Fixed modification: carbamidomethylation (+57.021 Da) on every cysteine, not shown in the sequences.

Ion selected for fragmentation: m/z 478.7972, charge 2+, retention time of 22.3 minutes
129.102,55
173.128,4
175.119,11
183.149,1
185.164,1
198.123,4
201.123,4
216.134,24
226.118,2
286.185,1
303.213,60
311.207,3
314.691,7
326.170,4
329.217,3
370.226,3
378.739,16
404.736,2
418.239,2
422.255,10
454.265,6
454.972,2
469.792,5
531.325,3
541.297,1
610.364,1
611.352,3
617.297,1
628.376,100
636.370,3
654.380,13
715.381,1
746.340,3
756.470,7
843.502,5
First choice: LSKPIDKR, probability 0.99
Theoretical neutral mass: 955.5815 Da | Precursor mass error: -1.7 ppm | Bond coverage: 7 of 7 | Protein match: WD repeat-containing protein 20 (WDR20, Q8TBZ3) | Residues: 87-94 | Protein's organism: Homo sapiens | Measured neutral mass: 955.580 Da
Peaks accounted for:
y5	628.376
y2	303.213
int. SK	216.134
y6 2+	378.739
b6	654.380
y1	175.119
y7 2+	422.255
y6	756.470
y5 2+	314.691
int. KPID	454.265
y7	843.502
parent-H2O 2+	469.792
int. SK-H2O	198.123
int. PID	326.170
a2	173.128
b2	201.123
b3	329.217
y6-NH3 2+	370.226
b6-H2O	636.370
y5-NH3	611.352
b3-H2O	311.207
y4	531.325
y3	418.239
y5-H2O	610.364
y2-NH3	286.185

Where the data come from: Sample organism: Homo sapiens. The spectra were recorded with HCD fragmentation.